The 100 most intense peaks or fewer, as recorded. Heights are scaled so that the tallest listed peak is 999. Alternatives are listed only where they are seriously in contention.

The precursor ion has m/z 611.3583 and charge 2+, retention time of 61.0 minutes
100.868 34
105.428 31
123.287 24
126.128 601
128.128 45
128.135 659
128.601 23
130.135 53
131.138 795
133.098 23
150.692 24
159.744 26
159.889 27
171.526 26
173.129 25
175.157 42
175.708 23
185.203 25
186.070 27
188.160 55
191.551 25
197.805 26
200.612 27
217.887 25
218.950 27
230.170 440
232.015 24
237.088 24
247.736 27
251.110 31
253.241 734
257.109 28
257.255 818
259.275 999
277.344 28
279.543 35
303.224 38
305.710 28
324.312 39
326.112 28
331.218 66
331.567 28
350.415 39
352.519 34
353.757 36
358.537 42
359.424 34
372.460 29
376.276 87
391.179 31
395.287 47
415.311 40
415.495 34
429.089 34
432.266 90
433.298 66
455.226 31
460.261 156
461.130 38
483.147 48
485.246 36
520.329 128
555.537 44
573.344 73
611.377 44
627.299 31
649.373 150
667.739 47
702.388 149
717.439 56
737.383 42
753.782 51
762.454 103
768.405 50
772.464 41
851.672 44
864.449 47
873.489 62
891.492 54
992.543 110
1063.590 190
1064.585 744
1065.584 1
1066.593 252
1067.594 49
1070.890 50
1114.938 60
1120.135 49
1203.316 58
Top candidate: [+229.1629]-TEIESGK[+229.1629], probability 60%; alternatively [+229.1629]-TIEESGK[+229.1629], probability 10%
The peaks leave doubt about the order of one residue pair.
Annotation under the best match:
reporter ion 126.13
reporter ion 128.13
reporter ion 128.14
reporter ion 130.14
reporter ion 131.14
tag ion 230.17
a(1) 303.22
b(1) 331.22
y(1) 376.28
a(2) 432.27
y(2) 433.30
b(2) 460.26
y(3) 520.33
b(3) 573.34
y(4) 649.37
b(4) 702.39
y(5) 762.45
y(6)-H2O 873.49
y(6) 891.49

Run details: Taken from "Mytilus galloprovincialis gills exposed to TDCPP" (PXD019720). Material from Mytilus galloprovincialis was analysed. Experimental condition: run type: fraction series; material: gills; mixed conditions: control, solvent control (acetone) and TDCPP 10 µg/L at 7 and 28 days; extract: high pH reversed-phase peptide fraction; fraction: fraction 3. Proteolysis: trypsin. Instrument of acquisition: LTQ Orbitrap Elite.